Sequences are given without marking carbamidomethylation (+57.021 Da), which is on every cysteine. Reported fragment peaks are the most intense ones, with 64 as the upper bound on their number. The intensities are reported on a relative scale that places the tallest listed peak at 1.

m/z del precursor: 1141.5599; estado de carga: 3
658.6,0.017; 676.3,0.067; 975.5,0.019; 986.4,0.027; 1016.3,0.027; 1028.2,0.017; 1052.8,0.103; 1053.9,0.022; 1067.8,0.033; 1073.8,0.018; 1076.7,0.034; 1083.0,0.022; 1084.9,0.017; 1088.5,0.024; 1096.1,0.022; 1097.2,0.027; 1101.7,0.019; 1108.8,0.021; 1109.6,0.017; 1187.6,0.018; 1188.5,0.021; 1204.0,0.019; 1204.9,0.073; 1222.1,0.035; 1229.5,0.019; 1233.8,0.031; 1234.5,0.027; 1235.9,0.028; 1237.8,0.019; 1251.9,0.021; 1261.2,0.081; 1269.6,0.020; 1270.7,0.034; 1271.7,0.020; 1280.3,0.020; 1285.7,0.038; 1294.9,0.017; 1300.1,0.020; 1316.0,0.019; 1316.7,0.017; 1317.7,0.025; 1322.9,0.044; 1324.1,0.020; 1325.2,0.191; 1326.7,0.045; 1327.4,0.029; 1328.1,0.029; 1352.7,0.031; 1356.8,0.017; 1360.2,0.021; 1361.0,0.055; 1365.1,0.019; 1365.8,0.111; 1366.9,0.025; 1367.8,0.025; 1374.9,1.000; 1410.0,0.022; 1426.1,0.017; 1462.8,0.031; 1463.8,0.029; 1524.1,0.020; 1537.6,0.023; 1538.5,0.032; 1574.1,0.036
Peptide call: (ac)-SWLFTRNKEEEPTSKIDSSELQVPTEATAS, fairly high
Elemental formula: C148H232N38O55
Calculated monoisotopic mass: 3421.6525 Da
Bond coverage: 4 of 29
Protein match: Mitochondrial import inner membrane translocase subunit tim23 (tim23, Q9USM7)
Taxon: Schizosaccharomyces pombe
Precursor neutral mass: 3421.658 Da
Residues whose order the peaks leave open: S1-E11, P12-D17, S19-V23, P24-S30
Labelled peaks: [(676.3, "y7"), (1462.8, "b11"), (1052.8, "b17++"), (1096.1, "b18++"), (1463.8, "b11 iso1")]

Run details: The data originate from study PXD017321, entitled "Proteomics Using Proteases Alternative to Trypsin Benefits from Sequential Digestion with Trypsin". Sample origin: Schizosaccharomyces pombe OY26. Sample conditions: strain: oy26; material: whole cell lysate; extract: in-gel digest with AspN. Protein cleavage by Asp-N. MS instrument: LTQ Orbitrap Elite | fragmentation: CID. Low-resolution MS/MS; allow 0.5 m/z on fragment masses.